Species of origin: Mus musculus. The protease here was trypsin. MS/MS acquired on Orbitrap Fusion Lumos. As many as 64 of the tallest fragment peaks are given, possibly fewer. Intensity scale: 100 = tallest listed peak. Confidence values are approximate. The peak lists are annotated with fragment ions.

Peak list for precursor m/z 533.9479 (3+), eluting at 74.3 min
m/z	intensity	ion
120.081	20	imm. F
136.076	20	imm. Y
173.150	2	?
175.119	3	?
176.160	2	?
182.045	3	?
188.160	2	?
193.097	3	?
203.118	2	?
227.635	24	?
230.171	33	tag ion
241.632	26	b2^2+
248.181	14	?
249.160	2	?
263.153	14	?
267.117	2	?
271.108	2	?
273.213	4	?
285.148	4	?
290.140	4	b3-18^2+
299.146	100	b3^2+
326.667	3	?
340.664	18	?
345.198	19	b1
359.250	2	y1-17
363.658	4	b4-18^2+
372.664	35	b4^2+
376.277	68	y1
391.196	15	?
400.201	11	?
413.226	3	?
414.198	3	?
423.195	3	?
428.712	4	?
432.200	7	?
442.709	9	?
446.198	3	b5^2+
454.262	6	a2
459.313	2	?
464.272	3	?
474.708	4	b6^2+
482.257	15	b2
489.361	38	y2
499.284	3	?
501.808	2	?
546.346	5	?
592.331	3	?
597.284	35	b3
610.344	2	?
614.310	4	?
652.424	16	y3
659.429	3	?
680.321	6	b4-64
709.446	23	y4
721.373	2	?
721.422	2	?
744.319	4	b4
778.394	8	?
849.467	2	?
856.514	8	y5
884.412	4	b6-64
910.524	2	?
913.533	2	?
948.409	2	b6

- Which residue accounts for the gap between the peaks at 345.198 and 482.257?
  The distance between the peaks is 137.059, which fits the residue mass of histidine (H), 137.059.

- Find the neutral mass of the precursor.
  The neutral mass is 1598.822 Da, from (m/z − 1.00728) × 3.

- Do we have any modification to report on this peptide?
  Yes, the peptide has a TMT 6/10/11-plex tag on the N-terminus, oxidation on M4 and a TMT 6/10/11-plex tag on K9.

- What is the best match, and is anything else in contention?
  (tmt)-DHDM(ox)FGYIK(tmt) - 99%

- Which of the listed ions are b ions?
  b1, b2, b3, b4, b5 and b6.

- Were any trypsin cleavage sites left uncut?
  No missed sites.

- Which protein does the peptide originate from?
  NADH dehydrogenase [ubiquinone] 1 subunit C2 (Ndufc2, Q9CQ54), residues 87 to 95.